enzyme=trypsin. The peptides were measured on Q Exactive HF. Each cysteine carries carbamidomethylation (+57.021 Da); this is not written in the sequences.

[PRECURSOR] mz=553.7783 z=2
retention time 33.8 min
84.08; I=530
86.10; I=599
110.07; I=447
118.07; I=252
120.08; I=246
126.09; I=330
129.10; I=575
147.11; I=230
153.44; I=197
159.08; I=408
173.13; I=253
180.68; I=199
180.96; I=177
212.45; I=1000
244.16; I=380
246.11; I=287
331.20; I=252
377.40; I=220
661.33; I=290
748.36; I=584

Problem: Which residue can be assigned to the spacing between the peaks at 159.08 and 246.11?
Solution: That is a gap of 87.03, so it matches serine (S) (residue mass 87.03).

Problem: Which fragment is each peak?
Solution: 147.11 (y1 +K), 244.16 (y2 +P), 331.20 (y3 +S), 661.33 (y6 +GWS), 748.36 (y7 +S), 159.08 (b2 +TG), 246.11 (b3 +S), 129.10 (y1-H2O), 84.08 (imm(K-NH3)), 86.10 (imm(L/I))

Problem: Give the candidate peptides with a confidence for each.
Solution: TGSLSGWSSPK
Probability correct: 99%
Also possible: none found

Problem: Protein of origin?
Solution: Aconitate hydratase, mitochondrial (ACO2, Q99798), residues 235 to 245.

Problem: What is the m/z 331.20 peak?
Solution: The ion y3 gives the peak at m/z 331.20; it corresponds to the last 3 residues (SPK), charge 1+.

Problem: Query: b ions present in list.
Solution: b2 and b3.

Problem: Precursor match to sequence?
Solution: The calculated m/z equals 553.7775; accordingly, the error equals +1.5 ppm.